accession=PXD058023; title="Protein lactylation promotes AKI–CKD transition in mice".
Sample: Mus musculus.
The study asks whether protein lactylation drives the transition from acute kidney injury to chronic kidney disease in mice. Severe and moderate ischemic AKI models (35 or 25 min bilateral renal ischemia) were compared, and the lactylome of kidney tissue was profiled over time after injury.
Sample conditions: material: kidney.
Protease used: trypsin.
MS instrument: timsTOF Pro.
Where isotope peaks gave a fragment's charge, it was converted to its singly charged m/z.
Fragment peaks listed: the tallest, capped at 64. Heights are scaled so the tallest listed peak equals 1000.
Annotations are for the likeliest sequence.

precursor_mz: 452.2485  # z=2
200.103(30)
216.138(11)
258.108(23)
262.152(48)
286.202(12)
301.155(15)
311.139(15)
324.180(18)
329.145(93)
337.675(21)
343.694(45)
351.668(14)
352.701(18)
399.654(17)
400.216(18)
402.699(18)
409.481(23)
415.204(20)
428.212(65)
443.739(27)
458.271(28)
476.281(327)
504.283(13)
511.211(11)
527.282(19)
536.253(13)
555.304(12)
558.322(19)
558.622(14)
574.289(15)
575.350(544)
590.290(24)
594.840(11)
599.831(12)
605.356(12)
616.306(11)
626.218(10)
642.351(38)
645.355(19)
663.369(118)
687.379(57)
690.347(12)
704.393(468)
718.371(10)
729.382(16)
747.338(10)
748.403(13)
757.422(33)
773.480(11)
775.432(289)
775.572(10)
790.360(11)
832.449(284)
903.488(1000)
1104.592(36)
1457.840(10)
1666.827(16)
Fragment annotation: 200.103: b3, 258.108: internal-GAE, 262.152: y2, 311.139: b4-H2O, 329.145: b4, 343.694: y5-H2O 2+, 352.701: y5 2+, 400.216: a5, 428.212: b5, 443.739: precursor-NH3 2+, 458.271: y3-H2O, 476.281: y3, 558.322: y4-NH3, 575.350: y4, 642.351: b6, 687.379: y5-NH3, 704.393: y5, 729.382: b7, 757.422: y6-H2O, 775.432: y6, 832.449: y7, 903.488: precursor
Best candidate: AGAEVK(hib)SR (90%)
PTMs: hydroxyisobutyrylation on K6
Elemental formula: C37H66N12O14
Monoisotopic mass: 902.4821 Da
From protein: Apoptosis-inducing factor 1, mitochondrial (Aifm1, Q9Z0X1)
Position in protein: 272-279
Organism: Mus musculus
Neutral mass: 902.482 Da